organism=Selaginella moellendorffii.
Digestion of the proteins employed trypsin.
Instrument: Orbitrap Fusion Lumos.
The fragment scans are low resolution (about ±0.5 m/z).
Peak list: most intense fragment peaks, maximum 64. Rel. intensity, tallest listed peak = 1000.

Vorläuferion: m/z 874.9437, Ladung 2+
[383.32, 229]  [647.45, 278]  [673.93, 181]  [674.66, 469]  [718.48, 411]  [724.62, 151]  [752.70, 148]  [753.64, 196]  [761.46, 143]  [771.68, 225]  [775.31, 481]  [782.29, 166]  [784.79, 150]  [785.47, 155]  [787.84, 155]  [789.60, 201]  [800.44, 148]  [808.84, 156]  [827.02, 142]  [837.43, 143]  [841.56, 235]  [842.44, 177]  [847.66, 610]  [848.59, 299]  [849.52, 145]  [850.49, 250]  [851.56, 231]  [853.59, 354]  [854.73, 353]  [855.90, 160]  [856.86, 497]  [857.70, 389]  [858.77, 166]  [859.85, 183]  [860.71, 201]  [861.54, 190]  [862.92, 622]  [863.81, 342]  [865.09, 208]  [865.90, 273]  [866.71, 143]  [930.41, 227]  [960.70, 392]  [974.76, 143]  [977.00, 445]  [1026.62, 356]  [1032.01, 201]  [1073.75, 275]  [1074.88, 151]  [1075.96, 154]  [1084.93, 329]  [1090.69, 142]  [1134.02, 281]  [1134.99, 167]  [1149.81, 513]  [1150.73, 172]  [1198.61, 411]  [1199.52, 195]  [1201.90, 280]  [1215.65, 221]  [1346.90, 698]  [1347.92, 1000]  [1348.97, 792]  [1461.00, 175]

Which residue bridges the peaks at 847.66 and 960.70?
Delta = 113.04; match: leucine or isoleucine (L/I) (residue mass 113.08).

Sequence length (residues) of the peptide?
17 residues long.

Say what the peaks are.
y9 847.66; y8 718.48; y10 960.70; y9 iso1 848.59; y12 1201.90; y7 647.45; y11 1073.75; b4-H2O 383.32; b7-H2O 771.68; b7 789.60; b14 1461.00; y15(2+) 782.29; y11 iso1 1074.88

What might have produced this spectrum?
1) EGITFQLLEASDGVGGR (99%)

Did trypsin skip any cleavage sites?
No, none.